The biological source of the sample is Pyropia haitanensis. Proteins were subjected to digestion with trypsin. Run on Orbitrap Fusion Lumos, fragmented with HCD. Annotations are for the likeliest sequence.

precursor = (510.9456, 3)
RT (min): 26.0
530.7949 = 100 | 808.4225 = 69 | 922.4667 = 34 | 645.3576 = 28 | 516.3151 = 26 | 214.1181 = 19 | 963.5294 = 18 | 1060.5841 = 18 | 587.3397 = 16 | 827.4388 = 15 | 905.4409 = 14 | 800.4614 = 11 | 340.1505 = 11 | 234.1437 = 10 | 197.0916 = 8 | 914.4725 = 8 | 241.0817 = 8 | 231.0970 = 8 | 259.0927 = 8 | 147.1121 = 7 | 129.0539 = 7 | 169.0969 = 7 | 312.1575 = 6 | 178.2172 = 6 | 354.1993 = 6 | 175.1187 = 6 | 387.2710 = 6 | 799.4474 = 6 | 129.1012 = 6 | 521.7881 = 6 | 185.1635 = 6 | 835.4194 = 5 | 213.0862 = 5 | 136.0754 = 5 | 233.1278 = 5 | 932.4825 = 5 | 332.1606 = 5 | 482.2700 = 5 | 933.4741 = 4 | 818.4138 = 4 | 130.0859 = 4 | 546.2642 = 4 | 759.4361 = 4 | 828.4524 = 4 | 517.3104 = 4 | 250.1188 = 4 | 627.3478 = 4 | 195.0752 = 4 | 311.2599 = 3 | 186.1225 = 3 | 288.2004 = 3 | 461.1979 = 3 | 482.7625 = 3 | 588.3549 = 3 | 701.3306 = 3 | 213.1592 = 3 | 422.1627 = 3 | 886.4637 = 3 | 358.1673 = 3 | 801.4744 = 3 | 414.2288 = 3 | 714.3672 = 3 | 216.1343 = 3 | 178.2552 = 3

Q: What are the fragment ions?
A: 129.10 y(1)-H2O | 130.09 y(1)-NH3 | 136.08 immonium Y | 147.11 y(1) | 216.13 y(2)-H2O | 231.10 a(2) | 234.14 y(2) | 241.08 b(2)-H2O | 259.09 b(2) | 340.15 b(3)-H2O | 358.17 b(3) | 482.27 y(8)++ | 521.79 y(9)-H2O++ | 530.79 y(9)++ | 587.34 y(10)++ | 800.46 y(7) | 963.53 y(8) | 1060.58 y(9)

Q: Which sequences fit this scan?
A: EEVLPYERPALSK (99%)

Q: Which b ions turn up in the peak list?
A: b2 and b3.